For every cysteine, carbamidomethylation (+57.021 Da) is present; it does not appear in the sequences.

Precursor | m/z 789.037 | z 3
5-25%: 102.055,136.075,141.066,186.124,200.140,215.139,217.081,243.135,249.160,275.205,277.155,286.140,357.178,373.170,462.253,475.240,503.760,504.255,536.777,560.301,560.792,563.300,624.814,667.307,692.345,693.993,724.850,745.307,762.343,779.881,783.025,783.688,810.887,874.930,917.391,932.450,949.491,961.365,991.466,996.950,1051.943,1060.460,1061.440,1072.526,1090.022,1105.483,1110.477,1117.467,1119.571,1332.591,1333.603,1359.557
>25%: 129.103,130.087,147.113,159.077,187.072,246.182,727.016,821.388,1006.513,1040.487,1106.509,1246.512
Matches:
- GEVSEDKGDAEELGKEETSEVK - very high, 99%
Explained intensity: 75%
Bond coverage: 17 of 21
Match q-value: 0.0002
From protein: Exported protein family 1 (PF3D7_0114000, B9ZSJ2)
Residues: 692-713
Species: Plasmodium falciparum
Ions assigned: 102.06 imm. E, 129.10 y1-H2O, 130.09 y1-NH3, 147.11 y1, 159.08 a2, 186.12 KG internal, 187.07 b2, 215.14 EL-CO internal, 217.08 SE internal, 243.14 EL internal, 246.18 y2, 286.14 b3, 373.17 b4, 462.25 y4, 475.24 y8++, 503.76 y9++, 560.30 y10++, 563.30 y5, 624.81 y11++, 692.35 y6, 693.99 y19+++, 724.85 y13++, 727.02 y20+++, 783.03 prec-H2O+++, 810.89 y15++, 821.39 y7, 874.93 y16++, 917.39 b9, 932.45 y17++, 949.49 y8, 996.95 y18++, 1006.51 y9, 1040.49 y19++, 1051.94 b20-NH3++, 1060.46 b20++, 1090.02 y20++, 1117.47 b11, 1119.57 y10, 1246.51 b12

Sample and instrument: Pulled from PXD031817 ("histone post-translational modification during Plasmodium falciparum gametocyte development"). The sample under study is from Plasmodium falciparum 3D7. The sample: strain: 3D7; material: gametocytes; extract: acid-extracted histones, in-gel digest. Proteolytic enzyme: trypsin. Instrument: Q Exactive Plus.